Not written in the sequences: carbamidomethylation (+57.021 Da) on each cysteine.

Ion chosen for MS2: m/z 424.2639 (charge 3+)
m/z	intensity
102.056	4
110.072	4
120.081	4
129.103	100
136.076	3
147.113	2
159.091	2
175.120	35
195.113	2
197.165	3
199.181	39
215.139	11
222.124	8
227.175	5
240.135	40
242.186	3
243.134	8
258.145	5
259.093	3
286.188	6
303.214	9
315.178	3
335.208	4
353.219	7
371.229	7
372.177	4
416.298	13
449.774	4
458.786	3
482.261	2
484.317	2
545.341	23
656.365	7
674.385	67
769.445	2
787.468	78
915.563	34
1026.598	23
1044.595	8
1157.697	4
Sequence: LIEKIEEIKR
Est. probability: 0.99
Lower-ranked matches: none found
Modified residues: none; Molecular formula: C57H103N15O17; Cleavages seen: 9 of 9; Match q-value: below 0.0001; Source protein: Aldehyde-alcohol dehydrogenase (adhE, A0A0B7H3C5); Location: 793-802; Precursor neutral mass: 1269.770 Da
Identified fragments: Imm-E 102.06; y1 175.12; a2 199.18; int(IE-CO) 215.14; b2 227.18; int(EK-H2O) 240.14; int(KI) 242.19; int(IE) 243.13; int(EK) 258.15; int(EE) 259.09; y2-NH3 286.19; y2 303.21; int(IEK-H2O) 353.22; int(IEK) 371.23; int(IEE) 372.18; y3 416.30; y7-NH3 2+ 449.77; b4 484.32; y4 545.34; y5 674.39; y6 787.47; y7 915.56; y8-H2O 1026.60; y9 1157.70

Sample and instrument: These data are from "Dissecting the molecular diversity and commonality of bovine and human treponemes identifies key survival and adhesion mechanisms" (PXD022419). Sample details: material: cell pellet. Proteolysis was carried out with trypsin. These spectra were measured on Q Exactive.